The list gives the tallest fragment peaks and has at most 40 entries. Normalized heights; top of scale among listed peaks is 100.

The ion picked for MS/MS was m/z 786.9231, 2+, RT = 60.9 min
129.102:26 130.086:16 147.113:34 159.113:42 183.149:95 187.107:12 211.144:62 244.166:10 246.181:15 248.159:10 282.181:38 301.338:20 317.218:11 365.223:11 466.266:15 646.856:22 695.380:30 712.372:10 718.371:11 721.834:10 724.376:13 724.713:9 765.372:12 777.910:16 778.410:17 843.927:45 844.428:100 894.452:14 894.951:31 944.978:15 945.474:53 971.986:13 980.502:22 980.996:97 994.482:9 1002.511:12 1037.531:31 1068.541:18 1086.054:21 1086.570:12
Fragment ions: y1 +K = 147.113, y2 +T = 248.159, b8 = 712.372, b11 +LNE = 1068.541, y1-H2O = 129.102, y1-NH3 = 130.086, y8-NH3 = 844.428, precursor-H2O²⁺ = 777.910, precursor-NH3²⁺ = 778.410
First choice: AGAAGRDLLNELGSTK
ID confidence: highly likely, 90%
Theoretical neutral mass: 1571.8267 Da; Share of listed intensity explained: 23%; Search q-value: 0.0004; Taxon: Mus musculus; Measured neutral mass: 1571.832 Da

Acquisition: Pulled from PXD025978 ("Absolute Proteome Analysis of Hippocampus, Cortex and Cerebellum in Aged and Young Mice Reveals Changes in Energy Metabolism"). The sample is from Mus musculus. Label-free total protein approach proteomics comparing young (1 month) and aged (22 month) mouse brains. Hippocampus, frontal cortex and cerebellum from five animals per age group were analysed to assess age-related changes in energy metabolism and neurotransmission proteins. Enzyme used for proteolysis: trypsin. Fragmentation: HCD; instrument: Q Exactive HF.